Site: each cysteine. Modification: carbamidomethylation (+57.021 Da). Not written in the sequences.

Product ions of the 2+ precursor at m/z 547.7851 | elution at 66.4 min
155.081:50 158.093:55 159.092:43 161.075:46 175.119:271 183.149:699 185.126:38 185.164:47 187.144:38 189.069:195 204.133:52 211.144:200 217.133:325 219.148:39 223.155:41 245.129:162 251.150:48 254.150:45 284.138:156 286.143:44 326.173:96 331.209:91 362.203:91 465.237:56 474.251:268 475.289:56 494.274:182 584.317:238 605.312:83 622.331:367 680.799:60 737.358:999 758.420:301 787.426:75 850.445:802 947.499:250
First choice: FPIDQYGVR, probability 0.99
PTMs: none; Calculated mass: 1093.5556 Da; Bond coverage: 7 of 8; Neutral mass: 1093.556 Da; Order not fixed by the main ion series: G7-V8
Assigned peaks:
158.09,y1-NH3+
175.12,y1+
183.15,internal-PI-CO
211.14,internal-PI
217.13,a2+
245.13,b2+
326.17,internal-PID
331.21,y3+
474.25,y8++
494.27,y4+
622.33,y5+
737.36,y6+
850.45,y7+
947.50,y8+

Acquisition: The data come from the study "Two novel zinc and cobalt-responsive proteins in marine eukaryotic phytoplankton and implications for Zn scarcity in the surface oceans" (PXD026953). Sample conditions: organism: Thalassiosira pseudonana; strain: CCMP1335; material: whole cells; treatment: cobalt added (no zinc); time: log phase; medium: EDTA-buffered trace metal seawater medium. The sample was digested using trypsin. Measured on Q Exactive.